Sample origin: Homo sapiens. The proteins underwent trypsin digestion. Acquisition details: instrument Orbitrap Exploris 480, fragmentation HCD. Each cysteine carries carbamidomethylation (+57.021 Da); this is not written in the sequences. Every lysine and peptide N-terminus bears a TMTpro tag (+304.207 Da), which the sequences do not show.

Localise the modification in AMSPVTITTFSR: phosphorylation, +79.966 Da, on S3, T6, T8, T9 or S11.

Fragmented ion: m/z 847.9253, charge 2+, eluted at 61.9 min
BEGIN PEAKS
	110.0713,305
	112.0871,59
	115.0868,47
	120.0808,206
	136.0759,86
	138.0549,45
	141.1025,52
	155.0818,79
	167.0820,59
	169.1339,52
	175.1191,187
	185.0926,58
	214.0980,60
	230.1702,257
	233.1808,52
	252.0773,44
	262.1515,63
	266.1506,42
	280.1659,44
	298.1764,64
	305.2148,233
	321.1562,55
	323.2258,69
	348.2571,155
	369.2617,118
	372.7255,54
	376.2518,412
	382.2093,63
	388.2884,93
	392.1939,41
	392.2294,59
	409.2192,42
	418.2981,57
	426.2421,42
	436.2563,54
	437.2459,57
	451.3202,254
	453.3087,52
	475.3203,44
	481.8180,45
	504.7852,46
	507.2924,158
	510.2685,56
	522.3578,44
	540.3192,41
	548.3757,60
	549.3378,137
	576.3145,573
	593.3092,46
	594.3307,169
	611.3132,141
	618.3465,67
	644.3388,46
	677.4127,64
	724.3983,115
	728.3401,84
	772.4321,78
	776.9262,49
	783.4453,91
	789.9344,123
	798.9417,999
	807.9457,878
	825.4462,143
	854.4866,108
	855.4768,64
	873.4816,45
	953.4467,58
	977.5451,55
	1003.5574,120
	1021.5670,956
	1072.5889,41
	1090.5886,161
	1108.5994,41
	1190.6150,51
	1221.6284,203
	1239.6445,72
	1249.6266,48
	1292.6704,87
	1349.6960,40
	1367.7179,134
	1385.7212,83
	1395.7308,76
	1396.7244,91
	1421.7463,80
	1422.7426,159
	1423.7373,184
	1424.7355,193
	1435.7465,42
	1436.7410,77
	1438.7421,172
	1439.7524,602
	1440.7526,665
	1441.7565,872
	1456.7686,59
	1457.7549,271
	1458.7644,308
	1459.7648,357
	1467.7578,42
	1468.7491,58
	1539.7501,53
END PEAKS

The site of modification is S3; the peptide is AMS[Phospho]PVTITTFSR. The fragment evidence, y7 at 825.4462 and y9 at 1021.5670, agrees with S3 but not with T6. ion(s): y6 at 724.3983, y7 at 825.4462 and y9 at 1021.5670 | fits: S3 | does not fit: T8. Ion(s) y6 at 724.3983, y7 at 825.4462 and y9 at 1021.5670: match for S3, no match for T9.

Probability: 90%
Assigned peaks: y1 (175.12) | y2 (262.15) | y3 (409.22) | y4 (510.27) | y5 (611.31) | y6 (724.40) | y7 (825.45) | y9 (1021.57) | b1 (376.25) | b2 (507.29) | y3-NH3 (392.19) | y5-H2O (593.31) | y9-H2O (1003.56) | y10-H3PO4 (1090.59) | y11-H3PO4 (1221.63) | b3-H3PO4 (576.31) | b5-H3PO4 (772.43) | b6-H3PO4 (873.48) | b6-H2O (953.45) | a1 (348.26) | prec-H3PO4^2+ (798.94) | int PVT-H2O (280.17) | int PVT (298.18) | R-NH3 immonium (112.09) | F immonium (120.08) | tag ion (305.21)